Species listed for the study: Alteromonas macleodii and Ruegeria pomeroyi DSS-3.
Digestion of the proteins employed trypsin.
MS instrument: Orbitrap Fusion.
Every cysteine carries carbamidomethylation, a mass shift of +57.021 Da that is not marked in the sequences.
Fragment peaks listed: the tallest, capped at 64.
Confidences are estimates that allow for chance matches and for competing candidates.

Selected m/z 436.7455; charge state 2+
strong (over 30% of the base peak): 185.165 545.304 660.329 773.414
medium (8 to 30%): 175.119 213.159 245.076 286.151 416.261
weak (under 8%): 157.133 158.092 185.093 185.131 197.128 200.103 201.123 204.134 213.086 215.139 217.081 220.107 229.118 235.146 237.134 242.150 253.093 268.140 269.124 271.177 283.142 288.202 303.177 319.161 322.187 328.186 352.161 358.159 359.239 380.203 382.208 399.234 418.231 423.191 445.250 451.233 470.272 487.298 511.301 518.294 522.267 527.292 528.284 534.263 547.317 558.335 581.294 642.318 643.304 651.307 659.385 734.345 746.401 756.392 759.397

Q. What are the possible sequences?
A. {"VLDELQR": "firm, 98%"}

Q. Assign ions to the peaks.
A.
158.092,y1-17
175.119,y1
185.165,a2
201.123,internal LD-28
213.159,b2
217.081,internal DE-28
229.118,internal LD
242.150,internal LQ
245.076,internal DE
286.151,y2-17
303.177,y2
328.186,b3
358.159,internal LDE
399.234,y3-17
416.261,y3
527.292,y4-18
545.304,y4
642.318,y5-18
643.304,y5-17
660.329,y5
756.392,y6-17
773.414,y6

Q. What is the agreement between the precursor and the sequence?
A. That is an error of +0.1 ppm, since the calculated m/z is 436.7454.

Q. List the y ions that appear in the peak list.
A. y1, y2, y3, y4, y5 and y6.

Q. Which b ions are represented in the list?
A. b2 and b3.